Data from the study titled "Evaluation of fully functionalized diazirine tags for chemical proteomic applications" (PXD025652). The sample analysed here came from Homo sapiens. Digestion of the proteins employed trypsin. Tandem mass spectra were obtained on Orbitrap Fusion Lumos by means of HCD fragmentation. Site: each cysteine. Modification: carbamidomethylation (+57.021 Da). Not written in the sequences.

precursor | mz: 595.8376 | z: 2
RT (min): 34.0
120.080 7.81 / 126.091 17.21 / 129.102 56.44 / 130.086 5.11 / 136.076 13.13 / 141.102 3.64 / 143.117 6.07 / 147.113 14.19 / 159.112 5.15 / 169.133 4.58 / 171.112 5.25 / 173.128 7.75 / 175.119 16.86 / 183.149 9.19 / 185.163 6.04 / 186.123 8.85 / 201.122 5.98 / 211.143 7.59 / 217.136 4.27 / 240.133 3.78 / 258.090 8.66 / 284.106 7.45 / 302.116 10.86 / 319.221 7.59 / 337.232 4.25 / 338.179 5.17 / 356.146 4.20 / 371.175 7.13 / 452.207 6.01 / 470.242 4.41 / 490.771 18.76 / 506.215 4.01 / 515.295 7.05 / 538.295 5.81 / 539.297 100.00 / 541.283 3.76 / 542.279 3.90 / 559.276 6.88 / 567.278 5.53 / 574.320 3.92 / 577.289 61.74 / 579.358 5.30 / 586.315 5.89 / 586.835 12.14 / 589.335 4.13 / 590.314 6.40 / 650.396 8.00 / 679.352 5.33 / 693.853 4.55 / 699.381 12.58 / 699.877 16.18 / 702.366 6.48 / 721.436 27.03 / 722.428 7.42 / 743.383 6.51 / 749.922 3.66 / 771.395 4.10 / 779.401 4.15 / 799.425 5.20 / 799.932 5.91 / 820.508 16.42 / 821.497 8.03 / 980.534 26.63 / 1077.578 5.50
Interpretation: LPCVAAKIYR (0.99)
Molecular formula: C54H91N15O13S
Calculated monoisotopic mass: 1189.6641 Da
Share of listed intensity explained: 44%
Measured neutral mass: 1189.661 Da
Fragment assignments:
120.080 7.81 none / 126.091 17.21 none / 129.102 56.44 none / 130.086 5.11 none / 136.076 13.13 imm(Y) / 141.102 3.64 none / 143.117 6.07 int. VA-CO / 147.113 14.19 none / 159.112 5.15 none / 169.133 4.58 none / 171.112 5.25 int. VA / 173.128 7.75 none / 175.119 16.86 y1 / 183.149 9.19 a2 / 185.163 6.04 none / 186.123 8.85 none / 201.122 5.98 none / 211.143 7.59 b2 / 217.136 4.27 none / 240.133 3.78 none / 258.090 8.66 int. PC / 284.106 7.45 none / 302.116 10.86 none / 319.221 7.59 none / 337.232 4.25 none / 338.179 5.17 y2 / 356.146 4.20 none / 371.175 7.13 b3 / 452.207 6.01 none / 470.242 4.41 b4 / 490.771 18.76 y8++ / 506.215 4.01 none / 515.295 7.05 none / 538.295 5.81 none / 539.297 100.00 y9++ / 541.283 3.76 b5 / 542.279 3.90 none / 559.276 6.88 none / 567.278 5.53 none / 574.320 3.92 none / 577.289 61.74 none / 579.358 5.30 y4 / 586.315 5.89 none / 586.835 12.14 parent-H2O++ / 589.335 4.13 none / 590.314 6.40 none / 650.396 8.00 y5 / 679.352 5.33 none / 693.853 4.55 none / 699.381 12.58 none / 699.877 16.18 none / 702.366 6.48 none / 721.436 27.03 y6 / 722.428 7.42 none / 743.383 6.51 none / 749.922 3.66 none / 771.395 4.10 none / 779.401 4.15 none / 799.425 5.20 none / 799.932 5.91 none / 820.508 16.42 y7 / 821.497 8.03 none / 980.534 26.63 y8 / 1077.578 5.50 y9